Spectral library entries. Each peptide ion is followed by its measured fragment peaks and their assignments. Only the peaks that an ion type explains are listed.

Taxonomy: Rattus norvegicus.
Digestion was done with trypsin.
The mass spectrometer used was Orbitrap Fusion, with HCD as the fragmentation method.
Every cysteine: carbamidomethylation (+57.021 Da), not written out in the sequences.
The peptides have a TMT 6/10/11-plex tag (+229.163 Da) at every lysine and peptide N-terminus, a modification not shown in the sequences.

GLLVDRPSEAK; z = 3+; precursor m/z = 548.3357
157.097 5 int. PS-CO
185.092 5 int. PS
230.170 100 whole tag
259.197 5 a1
287.192 25 b1
296.124 5 int. PSE-H2O
314.135 4 int. PSE
372.282 23 a2
376.276 38 y1
380.725 5 y5++
385.173 4 int. PSEA
400.276 53 b2
442.282 16 b6++
447.313 39 y2
450.262 12 y6-NH3++
458.775 39 y6++
485.365 12 a3
513.360 77 b3
516.289 6 y7++
558.346 6 y3-H2O
565.823 6 y8++
576.356 18 y3
584.434 4 a4
598.846 7 b9++
612.429 27 b4
622.364 5 y9++
645.379 5 y4-H2O
663.388 34 y4
727.456 41 b5
742.432 3 y5-H2O
760.440 49 y5
866.531 14 b6-NH3
899.515 4 y6-NH3
1014.543 5 y7-NH3
Confidence in the match: confident, 99%

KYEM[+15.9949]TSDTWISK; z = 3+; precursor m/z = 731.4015
159.092 43 W immonium
230.170 82 whole tag
294.218 10 b1++
375.750 8 b2++
376.276 35 y1
440.271 47 b3++
463.308 100 y2
513.789 5 b4++
559.433 5 a1
576.392 49 y3
587.428 15 b1
665.341 17 b7++
706.860 4 b8-H2O++
710.067 17 p-CH4SO+++
715.865 4 b8++
722.495 4 a2
750.491 5 b2
762.471 19 y4
851.538 6 a3
863.517 19 y5
879.532 13 b3
962.570 5 b4-CH4SO
978.544 6 y6
1065.575 20 y7
1166.620 4 y8
1249.658 3 y9-CH4SO
1265.674 18 b7-CH4SO
1366.719 6 b8-CH4SO
Confidence in the match: confident, 99%

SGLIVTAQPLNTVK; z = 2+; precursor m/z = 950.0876
226.118 6 int. QP
230.170 100 whole tag
317.202 20 b1
325.188 10 int. PLN
374.225 35 b2
376.276 49 y1
426.236 10 int. PLNT
459.313 51 a3
475.346 17 y2
487.309 67 b3
572.397 16 a4
576.391 13 y3
600.393 55 b4
671.469 10 a5
690.438 11 y4
699.463 33 b5
782.503 9 b6-H2O
800.510 26 b6
871.545 15 b7
900.571 30 y6
999.606 12 b8
1505.902 11 b13-H2O
Confidence in the match: confident, 99%